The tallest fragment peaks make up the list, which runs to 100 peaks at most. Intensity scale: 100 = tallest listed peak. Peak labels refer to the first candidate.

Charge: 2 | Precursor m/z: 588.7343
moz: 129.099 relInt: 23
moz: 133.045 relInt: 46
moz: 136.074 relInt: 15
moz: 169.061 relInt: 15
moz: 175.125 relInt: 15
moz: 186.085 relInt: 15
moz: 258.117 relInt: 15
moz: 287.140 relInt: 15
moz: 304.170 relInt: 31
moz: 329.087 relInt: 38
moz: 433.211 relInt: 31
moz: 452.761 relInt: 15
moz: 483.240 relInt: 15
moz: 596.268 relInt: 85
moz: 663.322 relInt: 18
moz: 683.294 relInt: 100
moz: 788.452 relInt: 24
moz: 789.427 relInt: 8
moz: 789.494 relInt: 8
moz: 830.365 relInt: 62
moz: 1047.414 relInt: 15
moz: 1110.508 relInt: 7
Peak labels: {"y3 +EER": 433.211, "y4 +Y": 596.268, "y5 +S": 683.294, "y6 +F": 830.365, "y8 +GC(+57.02)": 1047.414, "y2-17": 287.140, "b2-18": 169.061, "b3-18": 329.087, "Imm-Y": 136.074}
Sequence: EGC(+57.02)FSYEER
Assignment confidence: 99%
Runners-up: none in contention
Mods: carbamidomethylation on C3
Monoisotopic mass: 1175.4553 Da
Precursor error: -1.1 ppm
Backbone bonds with an ion: 5 of 8
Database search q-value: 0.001
Protein match: Protein TSS (LOC101491450, A0A1S2Y3A6)
Organism: Cicer arietinum
Measured neutral mass: 1175.454 Da

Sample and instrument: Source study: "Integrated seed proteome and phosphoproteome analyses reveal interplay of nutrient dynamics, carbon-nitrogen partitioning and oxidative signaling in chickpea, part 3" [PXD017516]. The biological material was derived from Cicer arietinum. Protein cleavage by trypsin. Acquisition instrument: TripleTOF 6600.